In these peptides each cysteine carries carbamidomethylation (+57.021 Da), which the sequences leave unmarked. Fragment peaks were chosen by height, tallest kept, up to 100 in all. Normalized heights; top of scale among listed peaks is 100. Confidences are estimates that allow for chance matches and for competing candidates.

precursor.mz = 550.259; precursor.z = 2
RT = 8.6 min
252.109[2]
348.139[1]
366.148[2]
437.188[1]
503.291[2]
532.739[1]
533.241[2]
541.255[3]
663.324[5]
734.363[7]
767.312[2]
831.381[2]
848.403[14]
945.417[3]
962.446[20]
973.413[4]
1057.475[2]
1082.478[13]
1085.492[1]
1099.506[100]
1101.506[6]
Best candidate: HNNACGLASR
Probability correct: 99%
Elemental formula: C42H70N18O15S | Bonds covered: 5 of 9 | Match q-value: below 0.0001 | From protein: Bifunctional purine biosynthesis protein PurH (purH, A0A1M5GMY3) | Measured neutral mass: 1098.503 Da
Peak assignments:
y5	503.291
y6	663.324
y7	734.363
y8	848.403
y9	962.446
b2	252.109
b3	366.148
b4	437.188
y8-17	831.381
y9-17	945.417
b3-18	348.139
parent-18^2	541.255
parent	1099.506

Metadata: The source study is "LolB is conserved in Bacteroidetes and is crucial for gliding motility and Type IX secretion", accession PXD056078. The sample was taken from Flavobacterium johnsoniae. The peptides come from proteins digested with trypsin. Instrument | timsTOF Pro.